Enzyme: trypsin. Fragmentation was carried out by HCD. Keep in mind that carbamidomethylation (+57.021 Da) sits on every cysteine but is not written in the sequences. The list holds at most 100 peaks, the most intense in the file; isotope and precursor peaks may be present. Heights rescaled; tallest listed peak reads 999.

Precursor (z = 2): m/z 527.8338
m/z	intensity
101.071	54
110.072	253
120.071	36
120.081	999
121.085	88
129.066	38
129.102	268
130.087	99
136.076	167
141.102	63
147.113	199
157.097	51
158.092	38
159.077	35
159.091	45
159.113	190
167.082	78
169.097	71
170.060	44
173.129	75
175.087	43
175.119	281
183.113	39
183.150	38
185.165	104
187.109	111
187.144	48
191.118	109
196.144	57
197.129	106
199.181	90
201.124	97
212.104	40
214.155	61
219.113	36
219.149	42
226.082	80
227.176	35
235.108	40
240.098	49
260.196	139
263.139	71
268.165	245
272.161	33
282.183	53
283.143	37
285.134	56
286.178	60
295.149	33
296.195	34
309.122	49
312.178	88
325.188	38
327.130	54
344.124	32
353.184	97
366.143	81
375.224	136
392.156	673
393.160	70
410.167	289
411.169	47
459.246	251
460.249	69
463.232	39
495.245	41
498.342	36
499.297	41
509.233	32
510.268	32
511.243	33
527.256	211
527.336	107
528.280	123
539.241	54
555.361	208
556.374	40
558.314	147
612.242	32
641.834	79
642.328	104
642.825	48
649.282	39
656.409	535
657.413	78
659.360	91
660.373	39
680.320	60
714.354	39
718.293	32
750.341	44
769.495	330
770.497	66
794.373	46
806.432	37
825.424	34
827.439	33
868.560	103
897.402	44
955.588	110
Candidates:
1) VSVITGPLIR	high
Modified residues: none; Calculated mass: 1053.6546 Da; Error: -1.5 ppm; Explained intensity: 24%; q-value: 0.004; Measured neutral mass: 1053.653 Da; Specificity: one end was not made by the enzyme
Interpreted peaks: 158.09 (y1-NH3), 159.11 (a2), 169.10 (b2-H2O), 175.12 (y1), 187.11 (b2), 268.17 (b3-H2O), 272.16 (internal-ITG), 286.18 (b3), 498.34 (y4), 555.36 (y5), 656.41 (y6), 657.41 (y6+i), 769.50 (y7), 770.50 (y7+i), 868.56 (y8), 955.59 (y9)